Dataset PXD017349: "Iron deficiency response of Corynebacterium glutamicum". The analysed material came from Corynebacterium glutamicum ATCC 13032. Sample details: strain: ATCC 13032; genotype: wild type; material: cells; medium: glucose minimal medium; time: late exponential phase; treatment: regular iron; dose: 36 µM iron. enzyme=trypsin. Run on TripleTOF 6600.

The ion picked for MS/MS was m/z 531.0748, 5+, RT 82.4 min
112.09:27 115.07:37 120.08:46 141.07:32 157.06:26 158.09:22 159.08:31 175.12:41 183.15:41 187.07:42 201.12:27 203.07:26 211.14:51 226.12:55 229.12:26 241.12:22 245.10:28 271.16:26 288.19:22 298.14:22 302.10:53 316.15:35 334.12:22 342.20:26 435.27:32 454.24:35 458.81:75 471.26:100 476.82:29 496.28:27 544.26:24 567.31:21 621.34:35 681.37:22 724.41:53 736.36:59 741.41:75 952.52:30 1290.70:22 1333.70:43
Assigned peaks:
imm R-NH3	112.09
y1	175.12
b2	203.07
b3-H2O	298.14
int(GED)	302.10
b3	316.15
int(DLI)	342.20
y4-NH3	454.24
y4	471.26
b5	544.26
y6	741.41
y11-NH3	1333.70
Proposed peptide: SDLIDMLVGEDLPQLRDNRPQAR, 0.90
Calculated mass: 2650.3497 Da | Precursor error: -4.5 ppm | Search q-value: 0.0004 | Protein match: Carboxymuconolactone decarboxylase-like domain-containing protein (Cgl2435, Q8NMX8) | Location: 2-24 | Precursor neutral mass: 2650.338 Da | Stretches of unproven order: S1-D2, I4-D5, M6-D17, N18-R19, P20-A22